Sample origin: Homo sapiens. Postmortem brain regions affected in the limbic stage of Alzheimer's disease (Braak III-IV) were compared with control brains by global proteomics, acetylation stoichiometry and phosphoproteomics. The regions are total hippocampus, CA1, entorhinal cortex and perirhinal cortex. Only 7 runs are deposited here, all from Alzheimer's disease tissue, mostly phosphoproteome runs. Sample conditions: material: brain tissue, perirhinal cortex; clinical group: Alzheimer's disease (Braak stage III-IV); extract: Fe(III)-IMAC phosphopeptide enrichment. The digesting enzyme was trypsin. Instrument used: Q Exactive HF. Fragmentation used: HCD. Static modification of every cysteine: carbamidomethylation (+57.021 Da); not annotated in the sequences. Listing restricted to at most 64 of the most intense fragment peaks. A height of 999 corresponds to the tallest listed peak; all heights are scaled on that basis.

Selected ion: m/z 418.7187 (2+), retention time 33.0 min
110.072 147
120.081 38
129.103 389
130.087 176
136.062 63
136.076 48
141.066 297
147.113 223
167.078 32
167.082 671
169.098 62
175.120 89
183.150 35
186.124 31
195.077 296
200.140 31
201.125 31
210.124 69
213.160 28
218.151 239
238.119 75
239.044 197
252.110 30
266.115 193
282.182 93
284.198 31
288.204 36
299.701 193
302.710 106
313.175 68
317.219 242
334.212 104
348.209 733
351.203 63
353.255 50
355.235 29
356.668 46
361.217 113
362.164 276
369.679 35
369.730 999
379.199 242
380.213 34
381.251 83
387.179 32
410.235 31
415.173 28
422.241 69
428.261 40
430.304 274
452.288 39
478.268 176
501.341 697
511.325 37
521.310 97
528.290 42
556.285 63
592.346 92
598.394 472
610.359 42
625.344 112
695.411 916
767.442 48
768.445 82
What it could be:
* AS(+79.97)PALVAK | 0.99
Mods: phosphorylation on S2
Elemental formula: C34H62N9O13P
Monoisotopic mass: 835.4205 Da
Error: +2.8 ppm
Intensity explained: 50%
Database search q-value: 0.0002
Organism: Homo sapiens
Neutral mass: 835.423 Da
Order taken from the database: A1-S2
Fragment matches: 147.113 = y1, 218.151 = y2, 317.219 = y3, 430.304 = y4, 501.341 = y5, 598.394 = y6, 299.701 = y6 2+, 239.044 = b2, 129.103 = y1-H2O, 130.087 = y1-NH3, 200.140 = y2-H2O, 201.125 = y2-NH3, 334.212 = y7-H3PO4 2+, 141.066 = b2-H3PO4, 238.119 = b3-H3PO4, 422.241 = b5-H3PO4, 521.310 = b6-H3PO4, 592.346 = b7-H3PO4, 369.730 = parent-H3PO4 2+, 169.098 = internal PA, 213.160 = internal LV, 282.182 = internal PAL, 284.198 = internal ALV, 355.235 = internal ALVA, 381.251 = internal PALV, 452.288 = internal PALVA